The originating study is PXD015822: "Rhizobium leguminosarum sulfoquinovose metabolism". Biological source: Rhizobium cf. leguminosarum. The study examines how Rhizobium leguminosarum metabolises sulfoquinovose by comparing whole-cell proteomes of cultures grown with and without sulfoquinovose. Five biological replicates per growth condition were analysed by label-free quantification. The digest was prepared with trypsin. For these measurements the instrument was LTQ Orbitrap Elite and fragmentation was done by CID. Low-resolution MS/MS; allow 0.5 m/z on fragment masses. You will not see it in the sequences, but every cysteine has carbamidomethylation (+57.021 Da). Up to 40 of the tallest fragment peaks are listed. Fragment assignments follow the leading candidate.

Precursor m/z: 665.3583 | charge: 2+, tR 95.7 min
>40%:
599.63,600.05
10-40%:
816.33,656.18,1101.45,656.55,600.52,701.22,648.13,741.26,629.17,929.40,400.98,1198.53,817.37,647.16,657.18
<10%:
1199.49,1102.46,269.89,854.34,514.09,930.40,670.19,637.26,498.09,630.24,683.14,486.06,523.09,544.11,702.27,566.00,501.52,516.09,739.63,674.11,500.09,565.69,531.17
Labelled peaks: 400.98 [b4]; 486.06 [a5]; 514.09 [b5]; 531.17 [y5]; 599.63 [y12++]; 629.17 [b6]; 656.18 [prec-H2O++]; 701.22 [y7]; 702.27 [y7 iso1]; 816.33 [y8]; 817.37 [y8 iso1]; 929.40 [y9]; 930.40 [y9 iso1]; 1101.45 [y11]; 1102.46 [y11 iso1]; 1198.53 [y12]; 1199.49 [y12 iso1]
Sequence: MPGDIDGLLASIK - 50%; MPGDIDGLLASLK - 50%
The I/L forms fit the peaks equally well.